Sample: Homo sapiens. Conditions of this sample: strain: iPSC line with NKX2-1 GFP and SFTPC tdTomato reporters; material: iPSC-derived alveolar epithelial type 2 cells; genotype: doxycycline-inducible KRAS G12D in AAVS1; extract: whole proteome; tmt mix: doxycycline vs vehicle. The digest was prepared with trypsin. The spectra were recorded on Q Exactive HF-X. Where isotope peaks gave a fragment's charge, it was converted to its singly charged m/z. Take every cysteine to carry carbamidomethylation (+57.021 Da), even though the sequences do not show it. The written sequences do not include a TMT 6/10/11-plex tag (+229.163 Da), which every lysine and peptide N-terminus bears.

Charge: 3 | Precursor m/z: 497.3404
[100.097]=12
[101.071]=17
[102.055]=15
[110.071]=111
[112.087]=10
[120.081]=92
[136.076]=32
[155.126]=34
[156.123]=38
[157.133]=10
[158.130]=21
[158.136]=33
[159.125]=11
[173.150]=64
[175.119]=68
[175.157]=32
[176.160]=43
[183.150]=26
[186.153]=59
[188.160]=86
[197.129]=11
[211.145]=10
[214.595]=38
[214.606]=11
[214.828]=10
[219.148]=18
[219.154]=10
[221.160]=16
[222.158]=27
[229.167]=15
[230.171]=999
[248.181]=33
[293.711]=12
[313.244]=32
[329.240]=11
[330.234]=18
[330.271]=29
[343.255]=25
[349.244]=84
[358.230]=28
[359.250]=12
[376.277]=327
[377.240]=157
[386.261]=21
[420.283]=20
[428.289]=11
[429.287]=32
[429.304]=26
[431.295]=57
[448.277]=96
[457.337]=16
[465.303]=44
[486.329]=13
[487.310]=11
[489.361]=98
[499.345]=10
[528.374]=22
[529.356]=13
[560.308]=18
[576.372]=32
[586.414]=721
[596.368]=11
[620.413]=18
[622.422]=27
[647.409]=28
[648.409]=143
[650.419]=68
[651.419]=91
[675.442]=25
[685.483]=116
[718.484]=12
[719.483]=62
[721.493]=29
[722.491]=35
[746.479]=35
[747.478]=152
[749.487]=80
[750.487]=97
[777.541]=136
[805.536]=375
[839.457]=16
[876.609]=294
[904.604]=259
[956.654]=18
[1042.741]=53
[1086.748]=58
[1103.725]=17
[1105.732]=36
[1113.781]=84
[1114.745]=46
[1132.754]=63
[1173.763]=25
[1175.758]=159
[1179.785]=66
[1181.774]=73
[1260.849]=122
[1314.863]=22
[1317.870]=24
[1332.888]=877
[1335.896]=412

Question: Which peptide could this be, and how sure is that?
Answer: FAKVPLK (confident, 99%)

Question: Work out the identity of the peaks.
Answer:
120.081  imm. F
229.167  y4^3
230.171  whole tag
293.711  y3^2
349.244  a1
359.250  y1-17
376.277  y1
377.240  b1
420.283  a2
448.277  b2
489.361  y2
528.374  AKV internal
586.414  y3
685.483  y4
777.541  a3
805.536  b3
876.609  a4
904.604  b4
1042.741  y5
1086.748  a6
1113.781  y6
1114.745  b6